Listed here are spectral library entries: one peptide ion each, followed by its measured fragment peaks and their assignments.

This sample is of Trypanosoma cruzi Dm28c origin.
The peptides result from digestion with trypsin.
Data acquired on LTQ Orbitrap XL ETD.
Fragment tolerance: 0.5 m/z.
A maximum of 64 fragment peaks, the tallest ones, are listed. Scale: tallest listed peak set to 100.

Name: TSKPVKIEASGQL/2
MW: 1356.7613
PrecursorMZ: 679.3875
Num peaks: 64
273.1 7
307.1 11
308.1 7
344.2 7
418.2 7
422.3 8
475.3 7 y5
487.3 8
494.3 9
513.3 9 b5
519.7 12
546.4 8
549.5 7
558.5 18
565.3 12
576.5 12
585.4 34 y11++
587.4 8 y6-NH3
588.3 10
595.7 9
604.1 12 y6
605.0 23
606.6 10
613.9 49 b12++
615.1 22
616.2 11
617.9 9
619.9 9
622.7 11
625.5 13
627.5 7
628.6 8
633.3 9
634.3 15
635.3 9
638.4 12
639.3 7
641.4 8 b6
642.3 9
643.3 16
644.3 15
645.4 10
648.0 21
649.0 16
650.1 10
651.4 12
652.5 16
736.4 9 b7-H2O
754.5 17 b7
787.3 9
845.5 13 y8
858.4 9
883.5 19 b8
884.5 7 b8 isotope
910.5 25
911.5 14
954.6 18 b9
1023.5 8
1024.5 12 b10-NH3 or y10-NH3
1038.5 8
1041.5 100 y10
1042.5 47 y10 isotope
1080.5 8 b11-H2O
1098.6 18 b11
Confidence: 0.99

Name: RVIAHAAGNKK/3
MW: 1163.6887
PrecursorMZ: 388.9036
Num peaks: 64
129.1 17 a1 or y1-H2O
130.1 11
147.0 13 y1
175.1 41
187.1 15
191.0 6
215.0 7
226.1 6
260.1 6
275.3 37 y2
288.4 6
289.2 100 b5++
290.2 9
294.6 9 y6++
295.2 5
300.1 6
310.2 16
324.8 44 b6++
326.3 5
327.2 12
328.1 5
329.1 6
330.2 7
334.5 14
335.2 6
336.2 8
341.2 13 a3
342.2 13
343.2 17
344.1 10
345.2 25
346.3 10
350.4 5
353.1 15
354.2 18
358.3 13
359.2 7
360.3 26 b7++
361.2 9
363.5 9 y7++
364.4 6
412.2 6 a4
428.2 6 y4-H2O
440.3 92 b4
441.3 18 b4 isotope
442.3 8
446.0 39 b9++ or y4
447.2 7
499.3 8
500.4 5
501.4 34
502.4 7
509.9 60 b10++
510.9 8
517.3 35 y5
518.6 34
519.4 17
570.3 11
571.3 6
577.3 19 b5
578.4 10
588.3 31 y6
589.3 14 y6 isotope
719.4 6 b7
Confidence: 0.99

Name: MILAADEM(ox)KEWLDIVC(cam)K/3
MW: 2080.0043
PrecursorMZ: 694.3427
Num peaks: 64
217.1 3 a2
245.0 3 b2
341.2 2
441.3 3
563.2 2
575.0 2
576.4 2
580.6 10
603.7 2
605.1 3
606.5 2
613.3 4
623.5 2
634.4 7 y5
635.5 4 y5 isotope
646.5 3
648.4 2
649.3 2
650.4 3
653.5 2
656.1 6
657.1 3
658.4 5
659.4 2
660.2 4
662.2 2
664.1 3
666.8 4
667.8 2
724.2 3
725.0 3
747.4 7 y6
748.6 2 y6 isotope
781.9 6
789.5 4
790.3 3
791.3 7
791.9 4
794.8 2
827.0 12 y13++
827.9 3
838.4 5
839.1 4
862.6 20 y14++
863.4 3
870.2 29
871.0 22
887.0 4
902.2 8
903.2 4
904.6 4
905.5 4
906.4 3
910.0 2
919.1 61 y15++
919.9 7
920.5 3
928.3 2
934.2 100
935.1 45
936.1 3
968.3 2
975.6 5 y16++
984.2 4
Confidence: 0.98

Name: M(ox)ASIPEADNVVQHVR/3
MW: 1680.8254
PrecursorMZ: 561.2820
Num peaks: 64
191.0 3
219.0 6 b2
288.1 6
358.3 3
401.2 7
403.3 3
411.3 6 y3
413.3 3
419.4 3
422.1 10 y11+++
426.4 9 y7++
429.2 6
438.5 4
445.4 4
448.4 3
450.6 4
463.9 3
473.4 4
475.4 3
483.5 4
491.5 3
496.9 3
501.5 4
502.4 4
505.3 3
507.4 3
515.5 9
516.3 5
517.3 4
518.3 3
519.5 8 y9++
521.5 4
522.5 7
524.7 4
525.4 3
527.7 4
529.6 5
530.6 4
532.4 4
533.4 4
534.2 13
624.1 4
627.4 3
632.5 100 y11++
633.4 16
638.4 13 y5
639.4 5 y5 isotope
641.4 3
678.5 3
680.5 3
686.4 3
689.1 23 y12++
690.0 4
691.0 3
717.4 3
718.7 7
719.4 4
723.2 5
724.0 6
732.6 39 y13++
733.5 7
737.5 4 y6
768.0 11 y14++
773.1 8
Confidence: 0.99